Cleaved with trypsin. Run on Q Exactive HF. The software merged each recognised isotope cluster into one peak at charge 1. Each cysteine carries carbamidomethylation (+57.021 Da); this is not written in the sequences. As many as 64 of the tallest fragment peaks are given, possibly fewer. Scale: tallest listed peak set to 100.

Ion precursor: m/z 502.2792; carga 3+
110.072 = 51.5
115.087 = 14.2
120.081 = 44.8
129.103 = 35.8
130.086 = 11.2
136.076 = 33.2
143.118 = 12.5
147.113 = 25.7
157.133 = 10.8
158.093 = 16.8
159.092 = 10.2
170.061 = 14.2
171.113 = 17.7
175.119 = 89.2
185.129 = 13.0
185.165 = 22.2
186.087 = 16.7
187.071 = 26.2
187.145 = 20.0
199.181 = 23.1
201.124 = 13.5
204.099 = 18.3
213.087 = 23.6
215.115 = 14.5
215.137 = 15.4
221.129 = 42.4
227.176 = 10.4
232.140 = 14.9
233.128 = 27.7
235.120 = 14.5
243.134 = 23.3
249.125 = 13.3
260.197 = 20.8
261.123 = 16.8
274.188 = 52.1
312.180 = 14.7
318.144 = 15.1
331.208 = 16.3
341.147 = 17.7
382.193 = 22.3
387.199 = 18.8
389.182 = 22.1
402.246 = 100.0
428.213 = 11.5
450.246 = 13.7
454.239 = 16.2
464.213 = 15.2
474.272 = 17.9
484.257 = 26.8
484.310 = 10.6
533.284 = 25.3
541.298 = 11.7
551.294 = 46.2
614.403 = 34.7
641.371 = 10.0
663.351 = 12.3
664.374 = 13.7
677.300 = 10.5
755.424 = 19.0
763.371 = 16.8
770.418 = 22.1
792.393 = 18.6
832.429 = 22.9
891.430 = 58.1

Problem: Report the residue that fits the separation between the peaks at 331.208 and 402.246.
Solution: The spacing of 71.038 matches alanine (A), whose residue mass is 71.037.

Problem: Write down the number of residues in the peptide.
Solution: The peptide is 15 residues long.

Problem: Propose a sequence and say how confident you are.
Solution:
  VGHGVTPDQLVAVGR: firm

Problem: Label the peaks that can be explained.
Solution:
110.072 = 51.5 [Imm-H]
115.087 = 14.2 [n/a]
120.081 = 44.8 [n/a]
129.103 = 35.8 [a2]
130.086 = 11.2 [n/a]
136.076 = 33.2 [n/a]
143.118 = 12.5 [n/a]
147.113 = 25.7 [n/a]
157.133 = 10.8 [n/a]
158.093 = 16.8 [y1-NH3]
159.092 = 10.2 [n/a]
170.061 = 14.2 [n/a]
171.113 = 17.7 [n/a]
175.119 = 89.2 [y1]
185.129 = 13.0 [n/a]
185.165 = 22.2 [n/a]
186.087 = 16.7 [n/a]
187.071 = 26.2 [n/a]
187.145 = 20.0 [n/a]
199.181 = 23.1 [n/a]
201.124 = 13.5 [n/a]
204.099 = 18.3 [n/a]
213.087 = 23.6 [n/a]
215.115 = 14.5 [y2-NH3]
215.137 = 15.4 [n/a]
221.129 = 42.4 [n/a]
227.176 = 10.4 [n/a]
232.140 = 14.9 [y2]
233.128 = 27.7 [n/a]
235.120 = 14.5 [n/a]
243.134 = 23.3 [n/a]
249.125 = 13.3 [n/a]
260.197 = 20.8 [n/a]
261.123 = 16.8 [n/a]
274.188 = 52.1 [n/a]
312.180 = 14.7 [n/a]
318.144 = 15.1 [n/a]
331.208 = 16.3 [y3]
341.147 = 17.7 [internal PDQ]
382.193 = 22.3 [b8^2+]
387.199 = 18.8 [n/a]
389.182 = 22.1 [n/a]
402.246 = 100.0 [y4]
428.213 = 11.5 [n/a]
450.246 = 13.7 [b5]
454.239 = 16.2 [n/a]
464.213 = 15.2 [n/a]
474.272 = 17.9 [n/a]
484.257 = 26.8 [n/a]
484.310 = 10.6 [n/a]
533.284 = 25.3 [b6-H2O]
541.298 = 11.7 [n/a]
551.294 = 46.2 [b6]
614.403 = 34.7 [y6]
641.371 = 10.0 [n/a]
663.351 = 12.3 [n/a]
664.374 = 13.7 [n/a]
677.300 = 10.5 [n/a]
755.424 = 19.0 [n/a]
763.371 = 16.8 [b8]
770.418 = 22.1 [n/a]
792.393 = 18.6 [n/a]
832.429 = 22.9 [n/a]
891.430 = 58.1 [b9]

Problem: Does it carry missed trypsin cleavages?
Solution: The peptide contains none.